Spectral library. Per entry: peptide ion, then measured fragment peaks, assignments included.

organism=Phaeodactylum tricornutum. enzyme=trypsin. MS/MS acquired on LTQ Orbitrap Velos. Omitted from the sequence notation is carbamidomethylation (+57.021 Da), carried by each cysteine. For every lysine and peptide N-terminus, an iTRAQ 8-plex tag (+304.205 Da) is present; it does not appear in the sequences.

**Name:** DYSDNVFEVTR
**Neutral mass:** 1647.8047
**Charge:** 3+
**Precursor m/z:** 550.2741
| M/Z | I | Annotation |
| :--- | :--- | :--- |
| 110.071 | 4.3 |  |
| 136.076 | 30.2 | imm. Y |
| 145.108 | 4.6 |  |
| 153.110 | 5.3 |  |
| 161.111 | 5.6 |  |
| 175.119 | 22.4 | y(1) |
| 199.107 | 5.0 |  |
| 201.123 | 4.2 | internal-VT |
| 201.184 | 6.5 |  |
| 219.194 | 9.5 |  |
| 221.193 | 4.7 |  |
| 223.201 | 4.6 |  |
| 227.102 | 6.5 |  |
| 230.077 | 5.1 | internal-DN |
| 249.123 | 5.5 | internal-FE-CO |
| 259.140 | 9.8 | y(2)-NH3 |
| 276.167 | 7.0 | y(2) |
| 277.119 | 12.4 | internal-FE |
| 284.125 | 4.3 |  |
| 305.209 | 7.5 |  |
| 332.176 | 7.1 |  |
| 375.235 | 26.8 | y(3) |
| 420.238 | 52.5 | b(1) |
| 451.316 | 12.1 |  |
| 486.267 | 6.9 | y(4)-H2O |
| 504.278 | 47.8 | y(4) |
| 555.305 | 6.8 | a(2) |
| 583.302 | 21.2 | b(2) |
| 634.318 | 4.2 | y(5)-NH3 |
| 651.345 | 100.0 | y(5) |
| 670.332 | 11.3 | b(3) |
| 750.415 | 11.0 | y(6) |
| 777.428 | 5.0 |  |
| 785.360 | 35.8 | b(4) |
| 810.413 | 5.4 |  |
| 864.459 | 7.8 | y(7) |
| 871.407 | 6.0 | a(5) |
| 882.380 | 4.4 | b(5)-NH3 |
| 899.404 | 59.3 | b(5) |
| 998.469 | 7.7 | b(6) |
END
Conf.: 0.99

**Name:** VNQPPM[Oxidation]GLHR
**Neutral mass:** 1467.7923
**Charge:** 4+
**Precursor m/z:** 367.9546
| M/Z | I | Annotation |
| :--- | :--- | :--- |
| 132.077 | 25.0 |  |
| 141.093 | 8.5 |  |
| 143.100 | 6.2 |  |
| 145.106 | 5.5 |  |
| 147.110 | 6.9 |  |
| 152.608 | 6.6 |  |
| 153.108 | 95.8 |  |
| 157.097 | 5.9 |  |
| 160.088 | 5.2 |  |
| 161.111 | 6.2 |  |
| 162.094 | 10.8 |  |
| 175.119 | 16.3 | y(1) |
| 181.097 | 6.2 |  |
| 226.082 | 10.6 |  |
| 243.109 | 13.0 | internal-NQ |
| 259.664 | 6.0 |  |
| 275.146 | 6.8 | y(7)+++ |
| 305.208 | 30.6 |  |
| 312.179 | 11.5 | y(2) |
| 331.690 | 27.1 | y(6)-CH4SO++ |
| 344.168 | 5.3 |  |
| 359.441 | 5.8 |  |
| 363.689 | 59.4 | y(6)++ |
| 376.283 | 5.8 | a(1) |
| 380.216 | 39.8 | y(7)-CH4SO++ |
| 404.277 | 51.0 | b(1) |
| 412.215 | 100.0 | y(7)++ |
| 435.734 | 5.9 |  |
| 467.240 | 8.3 |  |
| 467.733 | 11.8 | y(8)-NH3++ |
| 482.284 | 22.1 | y(4) |
| 483.748 | 7.7 |  |
| 515.747 | 11.9 |  |
| 518.320 | 24.0 | b(2) |
| 565.320 | 9.9 | y(5)-CH4SO |
| 629.307 | 7.0 |  |
| 662.372 | 26.1 | y(6)-CH4SO |
| 726.371 | 29.2 | y(6) |
| 759.426 | 13.4 | y(7)-CH4SO |
| 823.423 | 18.5 | y(7) |
END
Conf.: 0.99

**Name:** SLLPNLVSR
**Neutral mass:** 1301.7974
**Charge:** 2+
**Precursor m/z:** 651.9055
| M/Z | I | Annotation |
| :--- | :--- | :--- |
| 136.076 | 7.7 |  |
| 143.101 | 8.3 |  |
| 145.106 | 8.1 |  |
| 157.097 | 8.6 |  |
| 158.092 | 11.8 | y(1)-NH3 |
| 159.104 | 7.8 |  |
| 161.111 | 16.5 |  |
| 163.111 | 7.7 |  |
| 175.119 | 45.3 | y(1) |
| 201.184 | 35.8 |  |
| 203.184 | 12.5 |  |
| 205.190 | 13.9 |  |
| 212.103 | 43.3 | internal-PN |
| 219.194 | 16.7 |  |
| 245.124 | 11.9 | y(2)-NH3 |
| 259.147 | 12.2 |  |
| 262.151 | 10.3 | y(2) |
| 305.211 | 10.7 | intact tag |
| 325.187 | 50.7 | internal-LPN |
| 374.231 | 20.1 |  |
| 392.243 | 34.6 | b(1) |
| 424.255 | 17.7 | internal-PNLV |
| 451.314 | 9.4 |  |
| 474.306 | 8.7 | y(4) |
| 477.331 | 11.9 | a(2) |
| 487.315 | 7.5 | b(2)-H2O |
| 505.327 | 28.7 | b(2) |
| 571.319 | 8.3 | y(5)-NH3 |
| 618.410 | 37.5 | b(3) |
| 668.376 | 17.5 | y(6)-NH3 |
| 685.399 | 63.6 | y(6) |
| 798.485 | 17.4 | y(7) |
| 829.507 | 16.6 | b(5) |
| 911.568 | 18.8 | y(8) |
| 998.600 | 100.0 |  |
| 1084.623 | 10.6 |  |
| 1156.700 | 7.7 |  |
| 1158.705 | 16.9 |  |
| 1160.705 | 17.3 |  |
| 1162.713 | 11.5 |  |
END
Conf.: 0.99

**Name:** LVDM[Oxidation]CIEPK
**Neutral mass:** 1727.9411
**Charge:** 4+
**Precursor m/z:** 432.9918
| M/Z | I | Annotation |
| :--- | :--- | :--- |
| 102.055 | 19.0 | imm. E |
| 133.043 | 14.8 | imm. C(cam) |
| 141.093 | 7.3 |  |
| 143.100 | 5.8 |  |
| 147.109 | 4.9 |  |
| 153.109 | 44.8 |  |
| 158.081 | 5.2 |  |
| 161.111 | 7.0 |  |
| 201.184 | 9.5 |  |
| 203.183 | 6.2 |  |
| 219.194 | 15.7 |  |
| 221.194 | 10.4 |  |
| 246.127 | 7.7 |  |
| 263.070 | 10.3 | internal-DM[Oxidation] |
| 266.155 | 6.8 |  |
| 274.187 | 5.0 |  |
| 274.688 | 66.0 | y(2)++ |
| 290.674 | 6.2 |  |
| 304.132 | 8.5 |  |
| 305.210 | 27.3 | intact tag |
| 332.091 | 7.5 |  |
| 362.138 | 7.4 | internal-VDM[Oxidation] |
| 390.216 | 9.0 |  |
| 398.729 | 15.5 |  |
| 418.294 | 65.7 | b(1) |
| 423.101 | 8.7 | internal-DM[Oxidation]C |
| 451.316 | 43.6 | y(1) |
| 509.267 | 5.5 |  |
| 517.362 | 23.6 | b(2) |
| 522.169 | 6.0 | internal-VDM[Oxidation]C |
| 548.368 | 100.0 | y(2) |
| 589.296 | 6.5 |  |
| 607.256 | 5.0 |  |
| 632.389 | 17.9 | b(3) |
| 659.402 | 9.8 | y(3)-H2O |
| 677.410 | 9.2 | y(3) |
| 688.359 | 8.0 |  |
| 779.424 | 14.3 | b(4) |
| 848.443 | 9.2 |  |
| 939.453 | 11.8 | b(5) |
END
Conf.: 0.99

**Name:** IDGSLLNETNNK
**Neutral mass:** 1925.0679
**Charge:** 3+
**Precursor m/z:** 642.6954
| M/Z | I | Annotation |
| :--- | :--- | :--- |
| 102.055 | 8.2 | imm. E |
| 136.076 | 12.9 |  |
| 143.101 | 8.0 |  |
| 145.108 | 7.6 |  |
| 147.109 | 8.1 |  |
| 175.118 | 8.4 |  |
| 201.184 | 14.7 |  |
| 216.098 | 9.4 | internal-TN |
| 219.194 | 21.6 |  |
| 221.194 | 8.7 |  |
| 226.082 | 8.9 | internal-NE-H2O |
| 228.134 | 10.3 | internal-LN |
| 244.093 | 15.4 | internal-NE |
| 305.210 | 24.2 | intact tag |
| 388.280 | 8.1 |  |
| 418.294 | 24.5 | b(1) |
| 451.316 | 42.1 | y(1) |
| 476.301 | 45.8 |  |
| 520.394 | 9.2 |  |
| 533.320 | 21.2 | b(2) |
| 543.251 | 12.4 |  |
| 565.358 | 30.8 | y(2) |
| 573.819 | 13.1 |  |
| 590.342 | 10.2 | b(3) |
| 625.352 | 16.2 | y(8)++ |
| 659.362 | 30.4 | b(4)-H2O |
| 662.377 | 12.1 | y(3)-NH3 |
| 677.373 | 68.7 | b(4) |
| 679.401 | 34.5 | y(3) |
| 762.462 | 14.8 | a(5) |
| 763.417 | 7.4 | y(4)-NH3 |
| 772.449 | 18.4 | b(5)-H2O |
| 780.447 | 29.1 | y(4) |
| 790.458 | 100.0 | b(5) |
| 903.542 | 48.3 | b(6) |
| 909.491 | 9.4 | y(5) |
| 1006.506 | 8.2 | y(6)-NH3 |
| 1017.587 | 17.9 | b(7) |
| 1023.533 | 14.4 | y(6) |
| 1146.624 | 9.6 | b(8) |
END
Conf.: 0.99